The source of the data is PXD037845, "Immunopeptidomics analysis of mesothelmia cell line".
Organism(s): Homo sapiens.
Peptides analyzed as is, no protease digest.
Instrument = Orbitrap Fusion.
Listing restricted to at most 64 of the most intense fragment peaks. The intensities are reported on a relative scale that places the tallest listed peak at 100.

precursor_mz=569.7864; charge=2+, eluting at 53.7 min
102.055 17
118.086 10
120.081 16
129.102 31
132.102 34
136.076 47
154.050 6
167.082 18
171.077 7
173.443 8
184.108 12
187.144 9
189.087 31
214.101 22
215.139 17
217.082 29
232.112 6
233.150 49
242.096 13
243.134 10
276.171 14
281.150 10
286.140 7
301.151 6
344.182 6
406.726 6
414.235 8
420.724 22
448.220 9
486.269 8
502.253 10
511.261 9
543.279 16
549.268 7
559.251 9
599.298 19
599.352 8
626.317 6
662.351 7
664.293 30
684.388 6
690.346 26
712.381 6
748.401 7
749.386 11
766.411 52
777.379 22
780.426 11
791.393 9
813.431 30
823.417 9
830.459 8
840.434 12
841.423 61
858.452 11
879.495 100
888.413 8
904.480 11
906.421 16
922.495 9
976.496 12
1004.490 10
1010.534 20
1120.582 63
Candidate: SEFKGDLETL
Confidence in the match: firm
Modified residues: none | Calculated mass: 1137.5554 Da | Intensity explained: 30% | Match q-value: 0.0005 | From protein: Cold shock domain-containing protein E1 (CSDE1, O75534) | Location: 214-223 | Observed mass: 1137.558 Da | Stretches of unproven order: S1-E2, F3-G5
Assignments: 132.102 y1, 233.150 y2, 922.495 y8, 217.082 b2, 549.268 b5, 664.293 b6, 777.379 b7, 906.421 b8, 215.139 y2-H2O, 344.182 y3-H2O, 904.480 y8-H2O, 888.413 b8-H2O, 189.087 a2, 749.386 a7, 286.140 internal GDL, 301.151 internal KGD, 414.235 internal KGDL, 448.220 internal FKGD, 102.055 immonium E, 120.081 immonium F
Likely co-fragmented peptide: QMISRIEYV/2 at m/z 569.80, with 118.086 y1, 281.150 y2, 766.411 y6, 858.452 b7, 879.495 y7, 1010.534 y8